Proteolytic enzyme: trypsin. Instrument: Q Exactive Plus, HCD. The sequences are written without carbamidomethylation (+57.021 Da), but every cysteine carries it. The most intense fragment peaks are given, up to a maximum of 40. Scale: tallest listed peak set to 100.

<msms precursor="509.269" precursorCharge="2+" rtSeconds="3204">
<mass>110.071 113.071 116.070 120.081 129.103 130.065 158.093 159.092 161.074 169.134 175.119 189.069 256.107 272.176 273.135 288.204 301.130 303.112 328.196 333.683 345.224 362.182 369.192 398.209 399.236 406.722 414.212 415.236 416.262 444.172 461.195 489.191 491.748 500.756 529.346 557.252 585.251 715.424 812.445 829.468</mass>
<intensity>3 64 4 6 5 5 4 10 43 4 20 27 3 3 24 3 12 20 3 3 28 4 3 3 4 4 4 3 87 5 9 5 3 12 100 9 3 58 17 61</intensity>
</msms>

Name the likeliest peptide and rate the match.
GMNWLAGLR
How sure: high, 99%
Other possibilities: none in contention

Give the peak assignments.
175.119 y1, 288.204 y2, 345.224 y3, 416.262 y4, 529.346 y5, 715.424 y6, 829.468 y7, 415.236 y7^2, 189.069 b2, 303.112 b3, 489.191 b4, 158.093 y1-NH3, 328.196 y3-NH3, 399.236 y4-NH3, 812.445 y7-NH3, 406.722 y7-NH3^2, 585.251 b5-NH3, 161.074 a2, 461.195 a4, 500.756 precursor-NH3^2, 273.135 internal NW-CO, 301.130 internal NW, 414.212 internal NWL, 159.092 imm W

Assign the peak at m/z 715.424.
Assignment for m/z 715.424: y6, i.e. the last 6 residues (WLAGLR), charge 1+.

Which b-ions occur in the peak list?
b2, b3 and b4.

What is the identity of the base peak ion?
The identity of the m/z 529.346 peak is y5: the last 5 residues (LAGLR), charge 1+.

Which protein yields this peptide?
tRNA (34-2'-O)-methyltransferase regulator WDR6 (WDR6, Q9NNW5), residues 612 to 620.